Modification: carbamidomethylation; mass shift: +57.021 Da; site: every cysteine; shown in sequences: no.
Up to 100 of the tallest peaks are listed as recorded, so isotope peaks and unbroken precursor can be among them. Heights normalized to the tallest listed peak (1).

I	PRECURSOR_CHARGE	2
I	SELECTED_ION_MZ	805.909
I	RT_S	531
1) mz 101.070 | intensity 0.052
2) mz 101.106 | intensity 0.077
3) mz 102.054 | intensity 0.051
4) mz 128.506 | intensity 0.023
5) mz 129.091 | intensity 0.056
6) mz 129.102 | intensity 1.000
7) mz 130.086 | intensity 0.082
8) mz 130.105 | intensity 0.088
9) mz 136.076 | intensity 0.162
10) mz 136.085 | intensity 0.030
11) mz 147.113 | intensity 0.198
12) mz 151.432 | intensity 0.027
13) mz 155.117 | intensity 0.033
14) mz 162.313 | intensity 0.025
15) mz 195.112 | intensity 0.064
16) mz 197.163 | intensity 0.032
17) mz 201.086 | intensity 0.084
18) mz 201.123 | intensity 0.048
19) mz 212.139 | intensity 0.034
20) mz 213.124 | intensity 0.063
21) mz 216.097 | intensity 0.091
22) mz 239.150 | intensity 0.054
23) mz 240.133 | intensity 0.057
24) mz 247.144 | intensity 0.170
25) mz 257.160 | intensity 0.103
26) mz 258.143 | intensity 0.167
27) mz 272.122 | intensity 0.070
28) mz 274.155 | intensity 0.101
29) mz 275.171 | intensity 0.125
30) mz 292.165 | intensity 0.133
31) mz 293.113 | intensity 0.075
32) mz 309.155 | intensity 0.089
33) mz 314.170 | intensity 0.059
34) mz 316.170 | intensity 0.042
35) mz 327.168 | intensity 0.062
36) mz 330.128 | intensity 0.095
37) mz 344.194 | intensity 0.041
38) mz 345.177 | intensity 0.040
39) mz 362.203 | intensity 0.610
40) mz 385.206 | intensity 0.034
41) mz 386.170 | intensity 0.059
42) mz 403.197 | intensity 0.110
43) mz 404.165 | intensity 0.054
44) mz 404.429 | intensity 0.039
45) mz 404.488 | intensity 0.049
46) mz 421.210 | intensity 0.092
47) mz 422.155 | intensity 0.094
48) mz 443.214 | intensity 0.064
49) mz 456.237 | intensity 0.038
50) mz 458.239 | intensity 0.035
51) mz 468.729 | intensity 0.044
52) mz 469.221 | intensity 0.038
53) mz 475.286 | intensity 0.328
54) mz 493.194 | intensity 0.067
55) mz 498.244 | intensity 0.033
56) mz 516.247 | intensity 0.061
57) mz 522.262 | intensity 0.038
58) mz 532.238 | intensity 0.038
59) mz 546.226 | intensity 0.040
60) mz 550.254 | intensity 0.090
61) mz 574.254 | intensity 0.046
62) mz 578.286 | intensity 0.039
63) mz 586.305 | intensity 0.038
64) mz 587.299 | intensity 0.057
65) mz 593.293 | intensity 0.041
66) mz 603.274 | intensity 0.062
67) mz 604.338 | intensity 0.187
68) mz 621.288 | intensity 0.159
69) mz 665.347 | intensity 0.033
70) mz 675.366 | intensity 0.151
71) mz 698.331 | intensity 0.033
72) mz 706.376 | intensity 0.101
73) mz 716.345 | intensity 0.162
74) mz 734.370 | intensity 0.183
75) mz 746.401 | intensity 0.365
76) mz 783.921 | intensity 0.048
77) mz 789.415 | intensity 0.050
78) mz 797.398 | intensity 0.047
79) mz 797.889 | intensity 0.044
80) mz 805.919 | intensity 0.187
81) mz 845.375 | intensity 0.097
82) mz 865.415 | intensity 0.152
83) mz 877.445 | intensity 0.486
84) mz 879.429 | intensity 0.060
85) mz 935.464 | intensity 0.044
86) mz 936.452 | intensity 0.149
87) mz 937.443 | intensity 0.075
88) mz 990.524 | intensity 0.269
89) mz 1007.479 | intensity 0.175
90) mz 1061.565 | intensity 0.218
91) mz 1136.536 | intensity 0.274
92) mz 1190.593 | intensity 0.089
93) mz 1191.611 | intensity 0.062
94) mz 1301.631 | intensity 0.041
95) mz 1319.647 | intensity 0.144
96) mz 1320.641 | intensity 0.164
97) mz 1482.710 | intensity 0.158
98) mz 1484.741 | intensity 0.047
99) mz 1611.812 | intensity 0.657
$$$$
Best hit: KYEEALMAAEISQK, high, 99%
Mods: none
Formula: C70H115N17O24S
Monoisotopic mass: 1609.8022 Da
Matched intensity: 73%
Backbone bonds with an ion: 13 of 13
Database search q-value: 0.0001
Peak labels:
| m/z | ion |
|---|---|
| 101.070 | Q immonium |
| 101.106 | a1 |
| 102.054 | E immonium |
| 129.102 | y1-H2O |
| 130.086 | y1-NH3 |
| 130.105 | y1-H2O 13C |
| 136.076 | Y immonium |
| 147.113 | y1 |
| 201.086 | int. EA |
| 201.123 | int. IS |
| 216.097 | int. SQ |
| 257.160 | y2-H2O |
| 258.143 | y2-NH3 |
| 272.122 | int. AAE |
| 274.155 | b2-H2O |
| 275.171 | y2 |
| 292.165 | b2 |
| 293.113 | int. YE |
| 314.170 | int. EAL |
| 316.170 | int. ALM |
| 330.128 | int. EEA |
| 344.194 | y3-H2O |
| 345.177 | y3-NH3 |
| 362.203 | y3 |
| 385.206 | int. AAEI |
| 403.197 | b3-H2O |
| 421.210 | b3 |
| 422.155 | int. YEE |
| 443.214 | int. EEAL |
| 468.729 | b8++ |
| 475.286 | y4 |
| 493.194 | int. YEEA |
| 532.238 | b4-H2O |
| 550.254 | b4 |
| 587.299 | y5-NH3 |
| 593.293 | a5 |
| 603.274 | b5-H2O |
| 604.338 | y5 |
| 621.288 | b5 |
| 675.366 | y6 |
| 706.376 | a6 |
| 734.370 | b6 |
| 746.401 | y7 |
| 797.398 | precursor-NH3++ |
| 865.415 | b7 |
| 877.445 | y8 |
| 936.452 | b8 |
| 990.524 | y9 |
| 1007.479 | b9 |
| 1061.565 | y10 |
| 1136.536 | b10 |
| 1190.593 | y11 |
| 1301.631 | y12-H2O |
| 1319.647 | y12 |
| 1320.641 | y12 13C |
| 1482.710 | y13 |

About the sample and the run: The digest was prepared with trypsin. Note that the instrument was Orbitrap Fusion Lumos.